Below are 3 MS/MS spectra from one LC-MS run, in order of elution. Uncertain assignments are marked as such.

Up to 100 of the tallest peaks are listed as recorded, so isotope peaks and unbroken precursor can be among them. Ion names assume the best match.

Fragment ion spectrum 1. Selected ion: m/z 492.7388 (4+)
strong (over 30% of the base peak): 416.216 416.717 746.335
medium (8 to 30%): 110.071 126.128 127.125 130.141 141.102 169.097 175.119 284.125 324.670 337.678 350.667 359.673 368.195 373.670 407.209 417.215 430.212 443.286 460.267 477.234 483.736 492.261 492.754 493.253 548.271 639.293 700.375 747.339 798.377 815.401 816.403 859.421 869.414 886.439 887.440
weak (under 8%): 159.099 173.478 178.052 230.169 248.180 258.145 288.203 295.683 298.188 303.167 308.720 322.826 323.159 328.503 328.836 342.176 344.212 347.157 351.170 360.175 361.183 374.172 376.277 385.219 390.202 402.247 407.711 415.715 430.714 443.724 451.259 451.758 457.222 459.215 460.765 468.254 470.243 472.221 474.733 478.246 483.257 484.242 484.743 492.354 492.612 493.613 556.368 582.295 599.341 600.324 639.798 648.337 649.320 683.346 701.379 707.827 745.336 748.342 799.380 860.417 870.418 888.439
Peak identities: nothing assigned
ID: unidentified

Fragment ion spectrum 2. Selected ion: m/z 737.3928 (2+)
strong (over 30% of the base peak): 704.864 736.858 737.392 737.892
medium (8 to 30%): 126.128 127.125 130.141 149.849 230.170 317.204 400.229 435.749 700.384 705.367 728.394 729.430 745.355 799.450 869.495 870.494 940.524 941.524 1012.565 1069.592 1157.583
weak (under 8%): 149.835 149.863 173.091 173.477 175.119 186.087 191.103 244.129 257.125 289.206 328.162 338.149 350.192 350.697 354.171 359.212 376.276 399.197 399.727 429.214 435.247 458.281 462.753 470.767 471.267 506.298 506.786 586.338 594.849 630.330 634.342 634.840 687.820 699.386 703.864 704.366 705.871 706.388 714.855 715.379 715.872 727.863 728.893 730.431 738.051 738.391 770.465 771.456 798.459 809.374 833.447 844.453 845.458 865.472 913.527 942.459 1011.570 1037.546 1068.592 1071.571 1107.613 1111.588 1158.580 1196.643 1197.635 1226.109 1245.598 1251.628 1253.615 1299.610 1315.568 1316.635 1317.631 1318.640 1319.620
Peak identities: 126.13: reporter ion, 127.13: reporter ion, 130.14: reporter ion, 175.12: y1, 230.17: intact tag, 289.21: a1, 317.20: b1, 630.33: b4, 728.39: p-H2O++, 728.89: p-H2O++ iso1, 729.43: y7, 730.43: y7 iso1, 737.39: p++, 737.89: p++ iso1, 738.39: p++ iso2, 745.36: b5, 844.45: y8, 845.46: y8 iso1, 942.46: y9-NH3, 1111.59: b9, 1157.58: y11, 1158.58: y11 iso1
ID: [+229.1629]-SPTDDPVVATSR, probability 65%

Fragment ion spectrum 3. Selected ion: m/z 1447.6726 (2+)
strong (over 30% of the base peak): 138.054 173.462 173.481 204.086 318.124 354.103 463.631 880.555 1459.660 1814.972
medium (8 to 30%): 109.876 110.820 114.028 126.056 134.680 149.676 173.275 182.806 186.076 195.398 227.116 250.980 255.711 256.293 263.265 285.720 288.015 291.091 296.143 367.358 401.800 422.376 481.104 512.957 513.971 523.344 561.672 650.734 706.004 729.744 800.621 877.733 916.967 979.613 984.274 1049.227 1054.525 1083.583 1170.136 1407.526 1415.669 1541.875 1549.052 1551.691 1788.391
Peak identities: nothing assigned
ID: none found

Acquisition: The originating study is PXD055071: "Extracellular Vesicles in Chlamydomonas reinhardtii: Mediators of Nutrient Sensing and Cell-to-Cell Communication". The sample analysed here came from Chlamydomonas reinhardtii. Proteins were digested with trypsin. Acquisition details: instrument Orbitrap Fusion, fragmentation HCD.